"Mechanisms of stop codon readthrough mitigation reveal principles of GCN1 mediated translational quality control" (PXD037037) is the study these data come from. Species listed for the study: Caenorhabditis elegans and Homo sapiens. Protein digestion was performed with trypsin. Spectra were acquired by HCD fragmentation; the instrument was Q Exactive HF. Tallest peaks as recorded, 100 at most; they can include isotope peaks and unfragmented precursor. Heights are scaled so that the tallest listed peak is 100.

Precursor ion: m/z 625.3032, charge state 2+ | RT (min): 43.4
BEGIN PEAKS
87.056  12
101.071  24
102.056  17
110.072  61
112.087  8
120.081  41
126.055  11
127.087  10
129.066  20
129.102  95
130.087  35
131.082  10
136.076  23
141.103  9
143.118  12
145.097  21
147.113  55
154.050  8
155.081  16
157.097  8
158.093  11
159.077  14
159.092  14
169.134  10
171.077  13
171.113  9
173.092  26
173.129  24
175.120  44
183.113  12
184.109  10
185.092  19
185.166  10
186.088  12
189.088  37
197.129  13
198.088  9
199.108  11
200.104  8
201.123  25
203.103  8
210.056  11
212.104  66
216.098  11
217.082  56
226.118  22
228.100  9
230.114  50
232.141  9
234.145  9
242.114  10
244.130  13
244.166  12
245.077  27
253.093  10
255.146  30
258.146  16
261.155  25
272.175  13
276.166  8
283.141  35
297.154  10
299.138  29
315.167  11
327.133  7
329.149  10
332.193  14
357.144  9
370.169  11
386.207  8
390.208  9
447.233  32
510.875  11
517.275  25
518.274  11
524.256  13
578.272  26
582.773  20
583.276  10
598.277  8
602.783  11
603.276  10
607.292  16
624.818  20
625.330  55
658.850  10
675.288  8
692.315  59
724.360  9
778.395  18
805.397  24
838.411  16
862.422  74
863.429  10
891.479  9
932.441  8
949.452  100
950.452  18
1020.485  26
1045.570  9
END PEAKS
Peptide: GATASGLNMGNTR - 99%
Elemental formula: C48H84N18O19S | Error: +3.0 ppm | Matched intensity: 37% | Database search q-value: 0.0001 | Protein's organism: Caenorhabditis elegans | Neutral mass: 1248.592 Da | Stretches of unproven order: G1-A2
Annotation:
  175.12 y1
  276.17 y2
  390.21 y3
  447.23 y4
  578.27 y5
  692.32 y6
  805.40 y7
  862.42 y8
  949.45 y9
  1020.49 y10
  129.07 b2
  230.11 b3
  158.09 y1-NH3
  675.29 y6-NH3
  932.44 y9-NH3
  212.10 b3-H2O
  283.14 b4-H2O
  370.17 b5-H2O
  101.07 a2
  198.09 internal ASG-H2O
  216.10 internal ASG
  226.12 internal ATA-H2O
  244.13 internal ATA
  258.15 internal SGL
  87.06 imm N
  112.09 imm R-NH3
  863.43 y8+i
  950.45 y9+i